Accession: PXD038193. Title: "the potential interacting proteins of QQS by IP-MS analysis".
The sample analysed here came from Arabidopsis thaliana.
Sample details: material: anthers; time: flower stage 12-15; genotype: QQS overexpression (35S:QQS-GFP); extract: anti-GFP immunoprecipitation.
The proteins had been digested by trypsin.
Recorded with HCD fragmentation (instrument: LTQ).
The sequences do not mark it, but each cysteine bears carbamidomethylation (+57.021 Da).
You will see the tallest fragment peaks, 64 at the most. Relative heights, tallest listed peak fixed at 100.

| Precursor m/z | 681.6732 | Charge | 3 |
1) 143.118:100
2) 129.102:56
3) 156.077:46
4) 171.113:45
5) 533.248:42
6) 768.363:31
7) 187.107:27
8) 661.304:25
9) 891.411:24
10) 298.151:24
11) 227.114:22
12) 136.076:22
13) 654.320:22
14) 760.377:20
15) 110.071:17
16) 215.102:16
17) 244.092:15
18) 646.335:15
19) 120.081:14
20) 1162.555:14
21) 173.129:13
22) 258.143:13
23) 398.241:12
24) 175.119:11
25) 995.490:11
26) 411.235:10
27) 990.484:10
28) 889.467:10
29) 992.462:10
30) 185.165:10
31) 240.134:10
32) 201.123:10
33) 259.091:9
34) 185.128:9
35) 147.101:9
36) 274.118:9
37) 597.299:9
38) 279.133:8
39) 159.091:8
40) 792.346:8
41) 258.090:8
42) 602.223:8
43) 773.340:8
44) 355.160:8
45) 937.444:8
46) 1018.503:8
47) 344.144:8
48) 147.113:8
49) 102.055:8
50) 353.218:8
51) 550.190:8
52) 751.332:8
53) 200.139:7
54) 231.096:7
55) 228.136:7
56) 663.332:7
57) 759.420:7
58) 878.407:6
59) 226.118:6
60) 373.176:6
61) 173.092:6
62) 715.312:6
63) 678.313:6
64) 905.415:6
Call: AVSLKPCYEGGINGGEIAAH (secure)
Mods: only the fixed ones
Elemental formula: C88H139N25O29S
Calculated mass: 2041.9891 Da
Explained intensity: 54%
Bond coverage: 11 of 19
Neutral mass: 2041.998 Da
Order taken from the database: A1-V2, L4-E9, G15-E16
Peak assignments:
ion	m/z
y1	156.077
y2	227.114
y3	298.151
y4	411.235
y6	597.299
y7	654.320
y8	768.363
y11	995.490
b2	171.113
b3	258.143
b11	1162.555
y8-NH3	751.332
y14-H2O²⁺	715.312
b3-H2O	240.134
b4-H2O	353.218
a2	143.118
internal SL-CO	173.129
internal IA	185.128
internal VS	187.107
internal IN-CO	200.139
internal SL	201.123
internal IN	228.136
internal EGG	244.092
internal PC	258.090
Imm-E	102.055
Imm-H	110.071
Imm-Y	136.076